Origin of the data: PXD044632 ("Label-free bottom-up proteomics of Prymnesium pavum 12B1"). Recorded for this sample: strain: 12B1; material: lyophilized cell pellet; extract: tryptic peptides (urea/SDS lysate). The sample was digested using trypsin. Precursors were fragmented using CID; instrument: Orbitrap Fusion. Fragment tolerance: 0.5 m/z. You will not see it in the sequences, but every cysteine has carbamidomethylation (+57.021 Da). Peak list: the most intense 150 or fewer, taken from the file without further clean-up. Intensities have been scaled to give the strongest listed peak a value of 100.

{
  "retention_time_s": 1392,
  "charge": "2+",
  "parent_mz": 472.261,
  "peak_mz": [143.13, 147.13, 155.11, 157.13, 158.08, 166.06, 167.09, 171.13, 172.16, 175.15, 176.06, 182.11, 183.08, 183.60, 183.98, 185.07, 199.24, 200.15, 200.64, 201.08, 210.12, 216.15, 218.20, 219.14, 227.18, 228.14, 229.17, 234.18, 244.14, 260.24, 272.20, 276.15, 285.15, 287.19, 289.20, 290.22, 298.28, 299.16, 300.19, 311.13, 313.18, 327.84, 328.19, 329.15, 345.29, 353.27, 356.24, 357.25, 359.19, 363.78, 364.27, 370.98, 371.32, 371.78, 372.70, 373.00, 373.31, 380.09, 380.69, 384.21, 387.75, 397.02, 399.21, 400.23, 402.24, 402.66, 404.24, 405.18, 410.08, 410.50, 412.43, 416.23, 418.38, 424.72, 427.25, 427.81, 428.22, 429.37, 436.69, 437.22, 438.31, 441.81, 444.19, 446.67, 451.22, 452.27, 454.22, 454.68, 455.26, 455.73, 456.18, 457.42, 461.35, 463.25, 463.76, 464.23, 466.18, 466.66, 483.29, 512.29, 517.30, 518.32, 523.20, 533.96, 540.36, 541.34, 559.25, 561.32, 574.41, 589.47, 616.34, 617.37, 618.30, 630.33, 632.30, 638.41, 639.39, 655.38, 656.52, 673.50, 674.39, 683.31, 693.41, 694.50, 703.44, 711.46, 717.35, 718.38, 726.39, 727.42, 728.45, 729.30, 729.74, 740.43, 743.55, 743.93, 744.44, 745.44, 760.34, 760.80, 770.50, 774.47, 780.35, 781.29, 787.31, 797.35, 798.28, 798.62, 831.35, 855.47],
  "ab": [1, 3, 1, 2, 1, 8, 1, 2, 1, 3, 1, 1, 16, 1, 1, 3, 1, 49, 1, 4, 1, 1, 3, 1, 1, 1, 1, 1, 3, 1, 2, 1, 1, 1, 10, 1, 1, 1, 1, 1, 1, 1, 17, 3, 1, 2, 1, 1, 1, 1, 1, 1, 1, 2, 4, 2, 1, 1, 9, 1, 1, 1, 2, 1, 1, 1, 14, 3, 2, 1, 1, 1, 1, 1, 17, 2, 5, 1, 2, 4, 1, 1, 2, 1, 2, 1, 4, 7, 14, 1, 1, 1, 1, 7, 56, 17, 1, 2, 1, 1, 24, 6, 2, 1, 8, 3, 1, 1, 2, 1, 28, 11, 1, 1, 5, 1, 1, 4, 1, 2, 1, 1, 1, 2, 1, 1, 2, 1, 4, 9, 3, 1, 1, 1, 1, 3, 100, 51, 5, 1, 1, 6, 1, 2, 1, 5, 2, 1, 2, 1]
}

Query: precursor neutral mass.
942.507 Da [(m/z − 1.00728) × 2].

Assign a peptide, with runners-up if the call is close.
AQQVLDAAK
Certainty: 99%
Also possible: n/a

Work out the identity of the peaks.
147.13 y1, 218.20 y2, 289.20 y3, 404.24 y4, 517.30 y5, 616.34 y6, 744.44 y7, 372.70 y7++, 200.15 b2, 328.19 b3, 427.25 b4, 540.36 b5, 655.38 b6, 797.35 b8, 272.20 y3-NH3, 727.42 y7-NH3, 183.08 b2-NH3, 463.25 prec-H2O++, 464.23 prec-NH3++, 405.18 y4 13C, 518.32 y5 13C, 541.34 b5 13C, 617.37 y6 13C, 656.52 b6 13C, 728.45 y7-NH3 13C, 745.44 y7 13C, 798.28 b8 13C